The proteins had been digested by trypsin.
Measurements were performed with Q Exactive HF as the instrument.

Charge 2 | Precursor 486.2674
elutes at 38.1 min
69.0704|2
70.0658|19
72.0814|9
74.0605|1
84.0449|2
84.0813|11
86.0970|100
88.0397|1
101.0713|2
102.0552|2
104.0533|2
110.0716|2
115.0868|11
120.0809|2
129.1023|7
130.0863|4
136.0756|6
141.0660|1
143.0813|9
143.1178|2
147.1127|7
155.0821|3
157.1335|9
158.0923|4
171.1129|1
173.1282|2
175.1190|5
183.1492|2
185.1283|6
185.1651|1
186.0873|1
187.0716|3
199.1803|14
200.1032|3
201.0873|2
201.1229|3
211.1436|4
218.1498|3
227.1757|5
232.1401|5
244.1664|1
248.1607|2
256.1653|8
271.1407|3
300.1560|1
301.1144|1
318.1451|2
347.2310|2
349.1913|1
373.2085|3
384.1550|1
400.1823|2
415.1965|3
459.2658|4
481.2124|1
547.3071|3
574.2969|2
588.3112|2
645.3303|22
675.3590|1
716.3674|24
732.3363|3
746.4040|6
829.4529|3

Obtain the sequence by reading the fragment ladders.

Precursor at m/z 486.2674 and 2+, hence neutral mass 970.520 Da.

The y series goes from the C-terminus, and its starting value is water plus a proton (19.018):
y1 175.1190: +156.1012 = R
y2 232.1401: +57.0211 = G
y4 459.2658: +227.1257 = a gap that could be A + R, or L/I + N, or Q + V
y5 588.3112: +129.0454 = E
y6 645.3303: +57.0191 = G
y7 716.3674: +71.0371 = A
y8 829.4529: +113.0855 = L/I
Gap from the last y ion to MH+: 142.07 = perhaps A + A

The b series goes from the N-terminus, and its starting value is a proton (1.007):
b2 143.0813: +142.0740 = perhaps A + A
b3 256.1653: +113.0840 = L/I

These steps get as far as [gap 142.0740]LAGE[gap 227.1257]GR, leaving the gaps open. L = Leu or Ile.

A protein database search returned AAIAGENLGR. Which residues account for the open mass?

AA accounts for the 142.0740 gap (calc. 142.074).
NL accounts for the 227.1257 gap (calc. 227.127).
Calculated mass 970.520 Da; observed 970.520 Da.

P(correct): 99%
Peaks accounted for:
- 84.0449: imm E-18
- 86.0970: imm L/I
- 102.0552: imm E
- 115.0868: a2
- 143.0813: b2
- 143.1178: int. LG-28
- 157.1335: int. AI-28
- 158.0923: y1-17
- 171.1129: int. LG
- 175.1190: y1
- 185.1283: int. AI
- 187.0716: int. GE
- 232.1401: y2
- 256.1653: b3
- 301.1144: int. GEN
- 459.2658: y4
- 588.3112: y5
- 645.3303: y6
- 716.3674: y7
- 829.4529: y8